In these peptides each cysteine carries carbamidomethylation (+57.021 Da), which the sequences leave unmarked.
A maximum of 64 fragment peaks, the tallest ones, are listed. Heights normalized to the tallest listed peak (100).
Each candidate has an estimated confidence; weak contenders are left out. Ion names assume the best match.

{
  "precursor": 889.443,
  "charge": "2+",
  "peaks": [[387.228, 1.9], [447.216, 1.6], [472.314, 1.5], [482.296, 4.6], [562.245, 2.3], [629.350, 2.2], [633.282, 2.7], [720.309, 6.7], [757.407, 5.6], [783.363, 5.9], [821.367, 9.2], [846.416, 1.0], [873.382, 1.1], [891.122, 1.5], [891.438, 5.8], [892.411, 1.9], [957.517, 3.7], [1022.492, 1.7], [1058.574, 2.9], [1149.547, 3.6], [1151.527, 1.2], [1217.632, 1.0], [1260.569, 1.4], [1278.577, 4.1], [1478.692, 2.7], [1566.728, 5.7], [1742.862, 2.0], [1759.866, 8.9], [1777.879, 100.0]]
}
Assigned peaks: {"387.228": "b4", "447.216": "y4", "482.296": "b5-H2O", "562.245": "y5", "629.350": "b6", "633.282": "y6", "720.309": "y7", "757.407": "b7", "783.363": "y14++", "821.367": "y8", "957.517": "b8", "1058.574": "b9", "1149.547": "y10", "1260.569": "y11-H2O", "1278.577": "y11", "1478.692": "y13", "1777.879": "p"}
First choice: VISSIEQK(lac)TSADGNEK, probability 90%
Monoisotopic mass: 1776.8741 Da
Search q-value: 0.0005
Species: Mus musculus
Measured neutral mass: 1776.871 Da

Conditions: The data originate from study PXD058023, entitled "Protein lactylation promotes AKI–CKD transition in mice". Derived from Mus musculus. Digestion of the proteins employed trypsin. The instrument used was timsTOF Pro. Note that fragments of known charge are reported as if singly charged.